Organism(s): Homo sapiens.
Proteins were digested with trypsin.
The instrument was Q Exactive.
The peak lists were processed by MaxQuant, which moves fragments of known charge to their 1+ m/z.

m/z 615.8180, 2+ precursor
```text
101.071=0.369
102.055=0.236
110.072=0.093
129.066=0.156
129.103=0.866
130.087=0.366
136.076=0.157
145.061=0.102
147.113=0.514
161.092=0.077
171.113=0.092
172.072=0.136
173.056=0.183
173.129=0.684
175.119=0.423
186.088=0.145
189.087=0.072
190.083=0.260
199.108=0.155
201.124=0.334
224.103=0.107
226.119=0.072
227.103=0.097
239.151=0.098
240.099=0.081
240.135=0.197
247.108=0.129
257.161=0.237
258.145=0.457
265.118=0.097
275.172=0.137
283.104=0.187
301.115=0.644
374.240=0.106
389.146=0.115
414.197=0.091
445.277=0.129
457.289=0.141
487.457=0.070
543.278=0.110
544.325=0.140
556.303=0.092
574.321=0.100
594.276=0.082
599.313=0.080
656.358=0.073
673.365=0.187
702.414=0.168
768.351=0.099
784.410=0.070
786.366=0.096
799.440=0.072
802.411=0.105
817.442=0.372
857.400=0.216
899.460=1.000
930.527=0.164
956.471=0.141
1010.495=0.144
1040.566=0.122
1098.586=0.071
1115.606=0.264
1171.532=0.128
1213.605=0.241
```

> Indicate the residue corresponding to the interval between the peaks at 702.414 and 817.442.
The distance between the peaks is 115.028, which fits the residue mass of aspartate (D), 115.027.

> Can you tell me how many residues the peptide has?
The peptide is 10 residues long.

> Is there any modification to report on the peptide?
No modification to report.

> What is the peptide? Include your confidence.
ANDLDVRWNK
Confidence in the match: high

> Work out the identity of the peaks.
[(129.103, "y1-H2O"), (130.087, "y1-NH3"), (147.113, "y1"), (186.088, "b2"), (283.104, "b3-H2O"), (301.115, "b3"), (414.197, "b4"), (556.303, "int(VRWN)"), (702.414, "y5"), (784.410, "b7"), (799.440, "y6-H2O"), (817.442, "y6"), (930.527, "y7")]

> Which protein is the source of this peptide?
Transcription factor EB (TFEB, P19484), residues 265 to 274.